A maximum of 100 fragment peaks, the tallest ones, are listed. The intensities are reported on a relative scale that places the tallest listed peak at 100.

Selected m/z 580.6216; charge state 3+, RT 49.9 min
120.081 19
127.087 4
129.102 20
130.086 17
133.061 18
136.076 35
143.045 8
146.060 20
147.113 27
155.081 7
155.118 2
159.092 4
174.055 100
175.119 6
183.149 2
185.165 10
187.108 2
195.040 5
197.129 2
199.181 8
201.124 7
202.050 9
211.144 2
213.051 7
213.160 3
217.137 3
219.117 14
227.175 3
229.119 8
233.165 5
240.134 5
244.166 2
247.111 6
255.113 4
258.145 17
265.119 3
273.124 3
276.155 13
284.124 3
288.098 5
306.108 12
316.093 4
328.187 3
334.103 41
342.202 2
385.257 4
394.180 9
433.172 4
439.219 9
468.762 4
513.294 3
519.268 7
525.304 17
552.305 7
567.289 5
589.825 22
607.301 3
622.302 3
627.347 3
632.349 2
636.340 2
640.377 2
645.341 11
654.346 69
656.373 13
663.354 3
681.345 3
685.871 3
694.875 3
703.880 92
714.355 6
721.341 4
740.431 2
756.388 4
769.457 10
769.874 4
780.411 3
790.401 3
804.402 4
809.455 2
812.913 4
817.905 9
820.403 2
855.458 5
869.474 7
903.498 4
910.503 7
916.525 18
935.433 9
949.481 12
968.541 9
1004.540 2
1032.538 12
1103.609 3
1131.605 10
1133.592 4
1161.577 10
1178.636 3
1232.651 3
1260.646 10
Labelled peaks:
y1 +K 147.11
y2 +E 276.16
y3 +Y 439.22
y4 +L 552.31
y5 +E 681.35
y6 +V 780.41
y7++ +R 468.76
y8++ +L 525.30
y9 +E 1178.64
y9++ 589.83
y10++ +E 654.35
y11++ +V 703.88
y12++ +W(+31.99) 812.91
b2 +DW(+31.99) 334.10
b3 +V 433.17
y1-H2O 129.10
y1-NH3 130.09
y2-H2O 258.15
y10-H2O++ 645.34
y11-H2O++ 694.88
y12-NH3++ 804.40
b2-H2O 316.09
a2 306.11
internal VE-CO 201.12
internal VE 229.12
internal VEL 342.20
imm(Y) 136.08
imm(W) 159.09
Top hit: DW(+31.99)VEELRVELYEK (very likely, 90%)
Modifications: dioxidation on W2 | Error: +0.9 ppm | Bonds covered: 12 of 12 | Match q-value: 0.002 | Protein match: Fumarate hydratase class I (fumA, Q0K8Q6) | Residues: 225-237 | Measured neutral mass: 1738.843 Da

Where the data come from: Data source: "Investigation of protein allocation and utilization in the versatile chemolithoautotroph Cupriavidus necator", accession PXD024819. The sample derives from Cupriavidus necator H16. Recorded for this sample: strain: H16 (DSM 428); genome: GCA_000009285.2; material: whole cells; setting: chemostat steady state; medium: minimal medium, ammonium limitation (fructose carbon source); dilution rate: 0.25 per hour. Cleavage enzyme: trypsin. Instrument: Q Exactive HF (fragmentation by HCD).